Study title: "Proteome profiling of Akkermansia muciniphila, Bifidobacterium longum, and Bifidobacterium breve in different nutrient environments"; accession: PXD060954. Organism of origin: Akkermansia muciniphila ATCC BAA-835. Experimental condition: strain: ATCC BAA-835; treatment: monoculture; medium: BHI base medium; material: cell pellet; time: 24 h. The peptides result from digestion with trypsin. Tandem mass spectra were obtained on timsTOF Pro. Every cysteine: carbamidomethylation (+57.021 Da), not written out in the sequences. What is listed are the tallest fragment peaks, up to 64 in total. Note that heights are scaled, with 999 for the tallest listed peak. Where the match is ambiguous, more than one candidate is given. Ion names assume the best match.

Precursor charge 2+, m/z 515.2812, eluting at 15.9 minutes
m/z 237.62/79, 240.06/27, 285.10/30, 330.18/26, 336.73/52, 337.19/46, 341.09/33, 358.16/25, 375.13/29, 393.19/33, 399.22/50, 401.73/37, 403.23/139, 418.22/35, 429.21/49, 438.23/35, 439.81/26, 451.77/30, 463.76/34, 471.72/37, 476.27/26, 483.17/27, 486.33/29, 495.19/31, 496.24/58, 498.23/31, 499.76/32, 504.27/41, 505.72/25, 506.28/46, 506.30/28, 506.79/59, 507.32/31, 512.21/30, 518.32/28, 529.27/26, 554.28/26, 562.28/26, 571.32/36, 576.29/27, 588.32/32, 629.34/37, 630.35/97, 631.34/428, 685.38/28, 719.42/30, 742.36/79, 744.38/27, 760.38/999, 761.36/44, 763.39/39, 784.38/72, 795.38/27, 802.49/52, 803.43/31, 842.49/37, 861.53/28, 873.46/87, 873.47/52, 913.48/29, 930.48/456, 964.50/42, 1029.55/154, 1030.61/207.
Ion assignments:
403.23  y4
631.34  y6
760.38  y7
873.47  y8
930.48  y9
399.22  b4
742.36  y7-H2O
913.48  y9-NH3
496.24  b5-H2O
795.38  b8-NH3
506.28  prec-H2O^2+
1029.55  prec
358.16  internal IED
Likeliest peptide: VGIEDLGQAK
Confidence: 99%
Mods: none | Elemental formula: C44H76N12O16 | Mass error: -2.3 ppm | Matched intensity: 55% | Taxon: Akkermansia muciniphila | Observed mass: 1028.548 Da